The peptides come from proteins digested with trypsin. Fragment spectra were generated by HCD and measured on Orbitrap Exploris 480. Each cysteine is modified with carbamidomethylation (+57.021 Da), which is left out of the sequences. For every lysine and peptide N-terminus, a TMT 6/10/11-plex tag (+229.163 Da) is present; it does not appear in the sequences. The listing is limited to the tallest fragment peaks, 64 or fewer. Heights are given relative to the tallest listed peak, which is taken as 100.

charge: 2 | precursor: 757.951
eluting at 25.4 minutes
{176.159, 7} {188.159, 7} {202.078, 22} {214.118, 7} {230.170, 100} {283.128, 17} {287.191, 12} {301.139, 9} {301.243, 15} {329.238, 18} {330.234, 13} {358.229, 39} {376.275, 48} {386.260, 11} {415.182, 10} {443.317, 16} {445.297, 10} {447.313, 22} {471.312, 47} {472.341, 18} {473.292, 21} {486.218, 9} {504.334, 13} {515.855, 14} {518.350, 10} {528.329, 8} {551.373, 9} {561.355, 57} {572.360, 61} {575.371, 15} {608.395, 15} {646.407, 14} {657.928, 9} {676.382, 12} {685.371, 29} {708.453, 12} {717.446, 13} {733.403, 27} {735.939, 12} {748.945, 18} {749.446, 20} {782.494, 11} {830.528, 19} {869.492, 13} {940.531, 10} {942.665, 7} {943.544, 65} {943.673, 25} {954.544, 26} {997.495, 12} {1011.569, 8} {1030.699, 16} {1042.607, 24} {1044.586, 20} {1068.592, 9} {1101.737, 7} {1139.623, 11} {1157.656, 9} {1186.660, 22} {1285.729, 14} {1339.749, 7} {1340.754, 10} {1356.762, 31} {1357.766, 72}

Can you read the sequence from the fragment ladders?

A precursor at m/z 757.951 with charge 2+ means a neutral mass of 1513.887 Da.

y series, read from the C-terminus, beginning at water plus a proton (19.018):
y1 376.275: +357.257 = K(+229.16)
y2 504.334: +128.059 = Q
y3 575.371: +71.037 = A
y4 646.407: +71.036 = A
y5 717.446: +71.039 = A
y6 830.528: +113.082 = L/I
y8 1042.607: +212.079 = maybe D + P; order not shown
y10 1186.660: +144.053 = maybe G + S; order not shown
MH+ exceeds the last y ion by 328.23, corresponding to V with the terminal +229.16

b ions: N-terminus first, starting mass one proton (1.007):
b1 329.238: +328.231 = V with the terminal +229.16
b2 386.260: +57.022 = G
b3 473.292: +87.032 = S
b5 685.371: +212.079 = maybe D + P; order not shown
b7 869.492: +184.121 = maybe A + L/I; order not shown
b8 940.531: +71.039 = A
b9 1011.569: +71.038 = A
b10 1139.623: +128.054 = Q
From the final b ion to the full peptide (MH+, water subtracted): 357.26 = K(+229.16)

So far the sequence reads VGS(212.079 Da)LAAAQK, with masses in place of the unread parts. L stands for leucine or isoleucine, which have the same mass.

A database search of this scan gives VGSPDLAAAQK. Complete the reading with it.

212.079 Da is PD, whose residues add up to 212.080.
Calculated mass 1513.887 Da; observed 1513.887 Da.

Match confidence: almost certain, 99%
Identified fragments: y1 376.28 | y2 504.33 | y3 575.37 | y4 646.41 | y5 717.45 | y6 830.53 | y8 1042.61 | y10 1186.66 | b1 329.24 | b2 386.26 | b3 473.29 | b5 685.37 | b7 869.49 | b8 940.53 | b9 1011.57 | b10 1139.62 | a1 301.24 | a3 445.30 | precursor-H2O^2 748.95 | AAA internal 214.12 | cleaved tag 230.17 | precursor-H2O^2 isotope 749.45